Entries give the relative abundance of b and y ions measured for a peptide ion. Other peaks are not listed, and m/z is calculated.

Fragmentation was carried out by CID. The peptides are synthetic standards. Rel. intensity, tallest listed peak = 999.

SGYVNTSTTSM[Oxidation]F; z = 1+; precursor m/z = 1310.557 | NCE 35
904.372  999 (y8)
1145.478  813 (b11)
790.329  627 (y7)
1003.440  500 (y9)
689.281  418 (y6)
911.411  395 (b9)
998.443  337 (b10)
810.363  221 (b8)
1166.503  221 (y10)
602.249  209 (y5)
622.283  128 (b6)
501.201  81 (y4)
709.315  70 (b7)
400.154  46 (y3)
521.235  46 (b5)
1223.525  35 (y11)
407.193  23 (b4)

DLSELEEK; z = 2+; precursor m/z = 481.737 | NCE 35
734.357  999 (y6)
229.118  290 (b2)
647.325  100 (y5)
518.282  80 (y4)
405.198  70 (y3)
276.155  50 (y2)
316.150  50 (b3)
445.193  40 (b4)
558.277  40 (b5)
687.320  40 (b6)
367.682  30 (y6^2)
816.362  30 (b7)
147.113  20 (y1)
424.224  20 (y7^2)

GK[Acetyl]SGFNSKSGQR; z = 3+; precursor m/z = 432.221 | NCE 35
534.265  999 (y10^2)
490.749  130 (y9^2)
228.134  110 (b2)
315.166  30 (b3)
447.231  30 (y4)
388.704  10 (y7^2)
462.238  10 (y8^2)

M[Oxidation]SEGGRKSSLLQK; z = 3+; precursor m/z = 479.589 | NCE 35
601.846  999 (y11^2)
645.362  999 (y12^2)
425.198  970 (b8^2)
537.325  676 (y10^2)
468.714  382 (b9^2)
235.075  235 (b2)
675.404  206 (y6)
581.798  176 (b11^2)
364.117  147 (b3)
381.682  118 (b7^2)
588.372  118 (y5)
388.255  88 (y3)
508.814  88 (y9^2)
147.113  59 (y1)
501.340  59 (y4)
402.253  29 (y7^2)

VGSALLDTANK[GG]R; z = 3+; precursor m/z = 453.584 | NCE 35
558.312  999 (y9^2)
630.339  480 (y11^2)
601.828  350 (y10^2)
602.337  230 (y4)
522.793  190 (y8^2)
531.300  180 (y3)
352.196  150 (y5^2)
409.709  110 (y6^2)
592.817  100 (b11^2)
466.251  90 (y7^2)
541.334  70 (b6)
417.257  60 (y2)
428.250  60 (b5)
157.097  40 (b2)
266.154  40 (y3^2)
301.672  40 (y4^2)
175.119  30 (y1)
656.361  30 (b7)
818.411  30 (y6)
209.132  20 (y2^2)
244.129  20 (b3)
703.385  20 (y5)
757.409  20 (b8)
315.166  10 (b4)

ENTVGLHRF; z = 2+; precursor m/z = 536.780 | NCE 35
629.352  999 (y5)
454.241  500 (b8^2)
459.246  409 (y3)
322.187  272 (y2)
728.420  227 (y6)
472.259  182 (y8^2)
415.238  136 (y7^2)
572.330  136 (y4)
829.468  136 (y7)
166.086  91 (y1)
244.093  91 (b2)
345.140  91 (b3)
444.209  91 (b4)
501.230  91 (b5)
751.373  91 (b7)
315.180  45 (y5^2)
364.714  45 (y6^2)

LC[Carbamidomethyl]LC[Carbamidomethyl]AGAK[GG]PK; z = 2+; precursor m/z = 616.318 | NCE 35
958.514  999 (y8)
845.430  639 (y7)
746.332  569 (b7)
988.470  549 (b8)
559.776  460 (y9^2)
486.303  450 (y3)
274.122  440 (b2)
685.399  390 (y6)
244.166  330 (y2)
479.761  180 (y8^2)
387.206  170 (b3)
547.237  150 (b4)
557.341  110 (y4)
1085.523  70 (b9)
494.739  50 (b8^2)
675.295  50 (b6)
543.265  40 (b9^2)
343.203  20 (y6^2)
423.219  20 (y7^2)
1118.545  10 (y9)